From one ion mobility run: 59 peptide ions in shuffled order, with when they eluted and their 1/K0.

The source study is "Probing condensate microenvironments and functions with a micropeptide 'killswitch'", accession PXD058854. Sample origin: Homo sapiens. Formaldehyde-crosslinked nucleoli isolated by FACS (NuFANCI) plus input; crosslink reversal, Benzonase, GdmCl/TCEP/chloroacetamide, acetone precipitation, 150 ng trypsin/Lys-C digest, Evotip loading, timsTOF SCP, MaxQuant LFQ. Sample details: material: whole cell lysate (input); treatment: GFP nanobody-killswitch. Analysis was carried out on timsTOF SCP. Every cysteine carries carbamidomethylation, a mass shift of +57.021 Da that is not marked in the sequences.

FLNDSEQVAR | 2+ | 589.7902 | 20.9 min | 0.895
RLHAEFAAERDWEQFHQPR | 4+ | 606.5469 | 29.0 min | 0.862
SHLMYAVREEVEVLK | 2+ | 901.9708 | 36.1 min | 1.200
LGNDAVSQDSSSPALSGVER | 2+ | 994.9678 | 26.8 min | 1.144
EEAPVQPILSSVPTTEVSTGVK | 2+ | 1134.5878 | 43.3 min | 1.253
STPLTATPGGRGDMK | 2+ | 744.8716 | 17.9 min | 1.021
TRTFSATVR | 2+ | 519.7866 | 14.9 min | 0.864
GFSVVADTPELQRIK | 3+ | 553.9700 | 37.3 min | 0.852
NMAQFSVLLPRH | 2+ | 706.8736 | 41.0 min | 1.016
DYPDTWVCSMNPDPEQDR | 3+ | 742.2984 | 40.3 min | 0.961
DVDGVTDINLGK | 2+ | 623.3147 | 32.1 min | 0.920
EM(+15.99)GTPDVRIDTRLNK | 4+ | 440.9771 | 23.7 min | 0.786
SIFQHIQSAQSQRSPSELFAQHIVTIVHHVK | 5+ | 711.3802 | 42.9 min | 0.939
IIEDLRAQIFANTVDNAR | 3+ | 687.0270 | 42.3 min | 0.949
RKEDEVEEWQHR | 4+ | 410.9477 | 14.0 min | 0.725
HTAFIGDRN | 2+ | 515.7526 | 15.1 min | 0.845
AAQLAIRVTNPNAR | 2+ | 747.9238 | 25.3 min | 1.073
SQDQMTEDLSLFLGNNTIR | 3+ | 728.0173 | 54.9 min | 0.991
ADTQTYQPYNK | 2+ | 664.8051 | 14.8 min | 0.940
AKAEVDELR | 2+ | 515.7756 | 14.3 min | 0.870
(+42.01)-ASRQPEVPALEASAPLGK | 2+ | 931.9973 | 37.8 min | 1.128
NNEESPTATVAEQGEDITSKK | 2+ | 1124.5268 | 24.9 min | 1.222
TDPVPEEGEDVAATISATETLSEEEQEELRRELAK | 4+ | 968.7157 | 55.7 min | 1.147
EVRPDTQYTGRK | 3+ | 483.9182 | 11.9 min | 0.809
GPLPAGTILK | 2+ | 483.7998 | 33.1 min | 0.836
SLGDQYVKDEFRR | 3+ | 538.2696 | 25.4 min | 0.804
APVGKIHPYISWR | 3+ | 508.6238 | 31.4 min | 0.839
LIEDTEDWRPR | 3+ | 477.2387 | 26.8 min | 0.795
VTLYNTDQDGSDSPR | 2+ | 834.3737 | 21.2 min | 1.099
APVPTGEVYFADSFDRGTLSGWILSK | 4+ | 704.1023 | 56.3 min | 0.951
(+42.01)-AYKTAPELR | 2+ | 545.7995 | 28.5 min | 0.887
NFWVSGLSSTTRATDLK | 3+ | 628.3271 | 39.7 min | 0.922
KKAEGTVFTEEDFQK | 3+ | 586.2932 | 23.2 min | 0.810
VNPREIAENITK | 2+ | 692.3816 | 29.3 min | 0.998
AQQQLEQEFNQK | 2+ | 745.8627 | 22.1 min | 1.015
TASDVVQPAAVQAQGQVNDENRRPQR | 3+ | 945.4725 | 21.1 min | 1.117
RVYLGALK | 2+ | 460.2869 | 22.8 min | 0.848
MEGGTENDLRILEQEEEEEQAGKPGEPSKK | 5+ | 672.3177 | 31.8 min | 0.911
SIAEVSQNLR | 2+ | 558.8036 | 24.1 min | 0.892
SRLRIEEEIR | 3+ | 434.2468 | 20.9 min | 0.760
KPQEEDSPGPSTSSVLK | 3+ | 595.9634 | 19.1 min | 0.804
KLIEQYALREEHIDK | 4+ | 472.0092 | 24.0 min | 0.771
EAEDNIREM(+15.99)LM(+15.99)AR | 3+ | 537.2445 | 34.0 min | 0.808
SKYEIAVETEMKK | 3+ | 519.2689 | 22.6 min | 0.818
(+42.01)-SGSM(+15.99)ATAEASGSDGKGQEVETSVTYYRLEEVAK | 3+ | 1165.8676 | 36.2 min | 1.208
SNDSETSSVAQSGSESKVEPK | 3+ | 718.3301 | 14.6 min | 0.972
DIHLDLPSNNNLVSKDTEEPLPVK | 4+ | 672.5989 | 42.2 min | 0.839
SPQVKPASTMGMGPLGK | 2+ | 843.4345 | 28.1 min | 1.095
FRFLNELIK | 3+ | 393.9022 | 42.3 min | 0.713
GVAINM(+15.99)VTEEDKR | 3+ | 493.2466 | 25.6 min | 0.765
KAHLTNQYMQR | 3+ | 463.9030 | 13.0 min | 0.768
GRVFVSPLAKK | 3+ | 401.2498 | 20.6 min | 0.703
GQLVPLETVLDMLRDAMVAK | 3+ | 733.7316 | 64.3 min | 0.956
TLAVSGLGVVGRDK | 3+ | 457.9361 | 31.1 min | 0.808
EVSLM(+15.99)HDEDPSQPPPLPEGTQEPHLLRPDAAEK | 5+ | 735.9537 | 34.1 min | 1.014
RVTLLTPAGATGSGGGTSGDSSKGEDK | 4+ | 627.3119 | 22.3 min | 0.937
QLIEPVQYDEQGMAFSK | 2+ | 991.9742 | 40.1 min | 1.179
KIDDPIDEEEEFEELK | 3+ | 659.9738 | 38.8 min | 0.894
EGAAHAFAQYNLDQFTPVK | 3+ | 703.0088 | 40.9 min | 0.880